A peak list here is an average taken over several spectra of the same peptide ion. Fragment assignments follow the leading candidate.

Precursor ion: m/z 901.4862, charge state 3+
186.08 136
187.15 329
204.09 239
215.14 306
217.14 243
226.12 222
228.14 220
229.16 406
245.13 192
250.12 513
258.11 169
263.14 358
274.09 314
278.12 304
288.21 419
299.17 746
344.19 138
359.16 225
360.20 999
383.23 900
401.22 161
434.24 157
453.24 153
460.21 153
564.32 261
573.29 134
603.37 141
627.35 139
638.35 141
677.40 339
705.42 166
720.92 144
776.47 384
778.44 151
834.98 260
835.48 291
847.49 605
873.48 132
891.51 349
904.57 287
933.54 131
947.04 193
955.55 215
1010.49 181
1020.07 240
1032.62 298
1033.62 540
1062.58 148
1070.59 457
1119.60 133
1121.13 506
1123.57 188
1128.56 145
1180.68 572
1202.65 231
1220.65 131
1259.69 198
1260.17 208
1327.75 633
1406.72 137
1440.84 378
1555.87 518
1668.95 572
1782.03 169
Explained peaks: [(228.14, "internal LN"), (250.12, "internal NY-CO"), (258.11, "internal EQ"), (278.12, "internal NY"), (288.21, "y2"), (299.17, "b3"), (359.16, "internal TEQ"), (460.21, "internal TTEQ"), (564.32, "y4"), (677.40, "y5"), (720.92, "y11++"), (776.47, "y6"), (778.44, "y12++"), (834.98, "y13++"), (835.48, "y13++ isotope"), (891.51, "y14++"), (904.57, "y7"), (947.04, "y15-NH3++"), (955.55, "y15++"), (1020.07, "y16++"), (1033.62, "y8"), (1070.59, "y17++"), (1121.13, "y18++"), (1180.68, "y9"), (1202.65, "y19++"), (1327.75, "y10"), (1440.84, "y11"), (1555.87, "y12"), (1668.95, "y13"), (1782.03, "y14")]
Ranked matches:
* ALNYTTEQILDLFFEKVIFEIR: firm
Formula: C128H196N28O36
Matched intensity: 55%
Backbone bonds with an ion: 17 of 21
Taxon: Escherichia coli
Order not shown by the fragments: A1-N3, F19-E20, I21-R22

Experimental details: Sample from Escherichia coli. Fragmentation method: HCD.